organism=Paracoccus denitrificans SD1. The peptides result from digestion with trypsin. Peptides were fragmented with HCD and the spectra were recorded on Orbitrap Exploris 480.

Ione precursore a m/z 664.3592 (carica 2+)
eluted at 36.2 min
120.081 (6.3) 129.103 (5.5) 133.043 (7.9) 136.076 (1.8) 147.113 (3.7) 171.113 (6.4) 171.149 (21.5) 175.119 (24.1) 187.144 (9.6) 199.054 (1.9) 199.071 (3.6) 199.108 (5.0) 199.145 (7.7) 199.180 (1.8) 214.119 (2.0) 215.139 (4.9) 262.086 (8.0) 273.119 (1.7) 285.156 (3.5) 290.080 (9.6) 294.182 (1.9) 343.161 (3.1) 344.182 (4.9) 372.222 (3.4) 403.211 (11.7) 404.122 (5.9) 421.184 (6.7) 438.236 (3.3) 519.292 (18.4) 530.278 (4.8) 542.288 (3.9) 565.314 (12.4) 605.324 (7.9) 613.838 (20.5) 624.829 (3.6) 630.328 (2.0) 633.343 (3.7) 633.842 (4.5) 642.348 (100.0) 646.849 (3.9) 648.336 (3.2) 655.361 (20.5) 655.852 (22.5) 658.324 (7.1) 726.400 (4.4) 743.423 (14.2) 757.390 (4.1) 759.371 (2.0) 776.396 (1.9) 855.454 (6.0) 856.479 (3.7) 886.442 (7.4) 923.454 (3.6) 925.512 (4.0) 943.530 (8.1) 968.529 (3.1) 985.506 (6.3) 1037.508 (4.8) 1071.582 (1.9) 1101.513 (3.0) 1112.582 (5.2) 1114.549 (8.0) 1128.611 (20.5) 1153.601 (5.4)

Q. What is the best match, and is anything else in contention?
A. TPGSIEAIRPMR (prob. 0.99)

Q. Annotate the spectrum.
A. 171.11 is a2 | 175.12 is y1 | 199.11 is b2 | 343.16 is b4 | 372.22 is y6 2+ | 403.21 is y3 | 438.24 is b5-H2O | 542.29 is y4-NH3 | 565.31 is y10 2+ | 605.32 is y11-NH3 2+ | 613.84 is y11 2+ | 655.36 is precursor-H2O 2+ | 655.85 is precursor-NH3 2+ | 726.40 is y6-NH3 | 855.45 is y7-NH3 | 925.51 is b9 | 968.53 is y8-NH3 | 1112.58 is y10-NH3 | 1153.60 is b11

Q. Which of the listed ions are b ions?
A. b2, b4, b9 and b11.

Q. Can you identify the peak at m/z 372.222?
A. Identity of m/z 372.222: y6 2+ - the last 6 residues (AIRPMR), charge 2+.